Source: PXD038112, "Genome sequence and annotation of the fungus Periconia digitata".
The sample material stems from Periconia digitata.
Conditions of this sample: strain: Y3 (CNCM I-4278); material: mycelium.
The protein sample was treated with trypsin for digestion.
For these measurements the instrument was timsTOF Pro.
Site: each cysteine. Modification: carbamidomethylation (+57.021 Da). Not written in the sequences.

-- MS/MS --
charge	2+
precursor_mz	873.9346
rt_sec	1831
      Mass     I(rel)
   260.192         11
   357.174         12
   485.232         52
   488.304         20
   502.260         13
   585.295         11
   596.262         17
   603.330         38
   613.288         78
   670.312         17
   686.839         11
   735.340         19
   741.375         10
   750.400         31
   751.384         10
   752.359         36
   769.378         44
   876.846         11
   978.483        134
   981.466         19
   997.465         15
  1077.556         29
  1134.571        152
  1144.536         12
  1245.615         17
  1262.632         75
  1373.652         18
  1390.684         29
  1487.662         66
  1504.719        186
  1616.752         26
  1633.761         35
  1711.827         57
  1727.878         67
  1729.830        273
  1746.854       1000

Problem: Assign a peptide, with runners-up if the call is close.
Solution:
  IENQQGVNNFDDILK - 99%

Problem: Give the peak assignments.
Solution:
- 260.192: y2
- 488.304: y4
- 603.330: y5
- 750.400: y6
- 978.483: y8
- 1077.556: y9
- 1134.571: y10
- 1262.632: y11
- 1390.684: y12
- 1504.719: y13
- 1633.761: y14
- 357.174: b3
- 485.232: b4
- 613.288: b5
- 670.312: b6
- 769.378: b7
- 997.465: b9
- 1144.536: b10
- 1487.662: b13
- 1245.615: y11-NH3
- 1373.652: y12-NH3
- 686.839: y12-H2O^2
- 1616.752: y14-NH3
- 596.262: b5-NH3
- 752.359: b7-NH3
- 585.295: a5
- 1746.854: precursor

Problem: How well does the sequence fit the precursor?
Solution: By calculation the m/z is 873.9365, which means an error of -2.2 ppm.

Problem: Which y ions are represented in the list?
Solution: y2, y4, y5, y6, y8, y9, y10, y11, y12, y13 and y14.

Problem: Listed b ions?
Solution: b3, b4, b5, b6, b7, b9, b10 and b13.